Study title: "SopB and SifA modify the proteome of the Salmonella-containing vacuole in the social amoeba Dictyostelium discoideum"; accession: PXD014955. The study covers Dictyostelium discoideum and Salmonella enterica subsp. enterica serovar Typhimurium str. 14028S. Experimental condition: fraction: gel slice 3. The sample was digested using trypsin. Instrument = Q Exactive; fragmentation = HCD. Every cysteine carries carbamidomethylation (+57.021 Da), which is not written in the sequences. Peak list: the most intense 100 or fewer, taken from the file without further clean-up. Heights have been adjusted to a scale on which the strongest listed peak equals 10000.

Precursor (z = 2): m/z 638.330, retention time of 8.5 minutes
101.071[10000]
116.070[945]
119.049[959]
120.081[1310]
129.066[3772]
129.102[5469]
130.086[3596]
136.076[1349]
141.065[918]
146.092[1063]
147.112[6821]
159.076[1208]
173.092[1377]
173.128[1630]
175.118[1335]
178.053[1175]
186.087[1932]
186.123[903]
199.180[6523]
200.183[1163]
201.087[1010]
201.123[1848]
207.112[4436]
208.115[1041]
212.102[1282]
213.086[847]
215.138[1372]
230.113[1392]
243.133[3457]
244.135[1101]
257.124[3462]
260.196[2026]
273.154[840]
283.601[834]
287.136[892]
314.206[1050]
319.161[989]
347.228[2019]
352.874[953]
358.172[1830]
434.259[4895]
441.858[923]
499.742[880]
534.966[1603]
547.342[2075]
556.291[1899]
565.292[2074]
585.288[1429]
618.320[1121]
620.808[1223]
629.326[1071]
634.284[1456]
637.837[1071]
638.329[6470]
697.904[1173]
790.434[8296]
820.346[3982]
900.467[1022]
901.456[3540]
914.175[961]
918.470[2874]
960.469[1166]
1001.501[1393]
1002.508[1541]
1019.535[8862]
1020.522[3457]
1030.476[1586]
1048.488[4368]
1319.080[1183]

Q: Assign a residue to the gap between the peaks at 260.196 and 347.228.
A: The residue mass of serine (S) is 87.032, which matches the gap of 87.032.

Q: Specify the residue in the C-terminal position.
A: K = lysine.

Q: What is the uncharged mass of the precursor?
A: 1274.645 Da, from (m/z − 1.00728) × 2.

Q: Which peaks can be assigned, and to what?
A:
101.071: a2
129.066: b2
129.102: y1-H2O
130.086: y1-NH3
147.112: y1
173.128: internal LS-CO
186.087: internal GQ
201.123: internal LS
212.102: internal QT-H2O
215.138: internal EL-CO
230.113: internal QT
243.133: internal EL
244.135: internal EL iso1
257.124: b3
260.196: y2
287.136: internal GQT
347.228: y3
358.172: b4
434.259: y4
547.342: y5
565.292: y10-H2O 2+
629.326: p-H2O 2+
638.329: p 2+
790.434: y7
900.467: y8-H2O
901.456: y8-NH3
1002.508: y9-NH3
1019.535: y9

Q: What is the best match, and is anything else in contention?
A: AGQTQNELSSLK [99%]

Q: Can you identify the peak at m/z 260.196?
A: Ion y2 is the peak at m/z 260.196: the last 2 residues (LK), charge 1+.